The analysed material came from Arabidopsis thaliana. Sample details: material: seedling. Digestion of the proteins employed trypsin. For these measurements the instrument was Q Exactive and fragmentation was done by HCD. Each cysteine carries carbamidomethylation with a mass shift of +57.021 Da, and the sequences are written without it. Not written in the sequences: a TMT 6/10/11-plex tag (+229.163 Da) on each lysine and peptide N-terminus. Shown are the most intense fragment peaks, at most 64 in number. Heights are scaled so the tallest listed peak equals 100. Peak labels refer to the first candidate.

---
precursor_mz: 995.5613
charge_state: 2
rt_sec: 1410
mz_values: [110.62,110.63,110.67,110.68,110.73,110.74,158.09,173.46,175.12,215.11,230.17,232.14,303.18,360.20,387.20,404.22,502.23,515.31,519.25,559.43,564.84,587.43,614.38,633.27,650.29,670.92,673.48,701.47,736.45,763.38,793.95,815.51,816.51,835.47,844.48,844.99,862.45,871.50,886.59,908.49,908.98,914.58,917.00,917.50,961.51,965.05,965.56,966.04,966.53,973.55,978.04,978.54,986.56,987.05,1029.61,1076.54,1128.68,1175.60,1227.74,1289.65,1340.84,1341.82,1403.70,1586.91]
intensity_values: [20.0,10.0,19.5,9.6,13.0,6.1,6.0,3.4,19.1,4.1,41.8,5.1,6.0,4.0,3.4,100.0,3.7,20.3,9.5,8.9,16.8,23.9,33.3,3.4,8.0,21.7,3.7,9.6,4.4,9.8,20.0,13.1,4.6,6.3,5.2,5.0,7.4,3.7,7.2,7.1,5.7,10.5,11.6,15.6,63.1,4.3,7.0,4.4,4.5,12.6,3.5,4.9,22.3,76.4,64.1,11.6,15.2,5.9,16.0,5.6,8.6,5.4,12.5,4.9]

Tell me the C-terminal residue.
R = arginine.

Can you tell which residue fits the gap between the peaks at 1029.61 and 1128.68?
Taking the difference yields 99.07, in agreement with valine (V), residue mass 99.07.

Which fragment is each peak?
404.22 (y(4)), 987.05 (p-17^2+), 1029.61 (b(5)), 961.51 (y(9)), 230.17 (intact tag), 614.38 (b(7)^2+), 587.43 (b(1)), 986.56 (p-18^2+), 670.92 (b(8)^2+), 793.95 (b(10)^2+), 175.12 (y(1)), 1227.74 (b(7)), 1128.68 (b(6)), 815.51 (b(3)), 1403.70 (y(13)), 1076.54 (y(10)), 914.58 (b(4)), 763.38 (y(7)), 701.47 (b(2)), 519.25 (y(5)), 559.43 (a(1)), 1340.84 (b(8)), 650.29 (y(6)), 862.45 (y(8)), 886.59 (a(4)), 835.47 (b(11)-18^2+), 303.18 (y(3)), 158.09 (y(1)-17), 1175.60 (y(11)), 1289.65 (y(12)), 844.48 (b(11)^2+), 232.14 (y(2)), 1586.91 (b(10)), 215.11 (y(2)-17), 673.48 (a(2)), 502.23 (y(5)-17), 387.20 (y(4)-17), 633.27 (y(6)-17)

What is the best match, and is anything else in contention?
1. KNNVDVVIMDTAGR | 0.99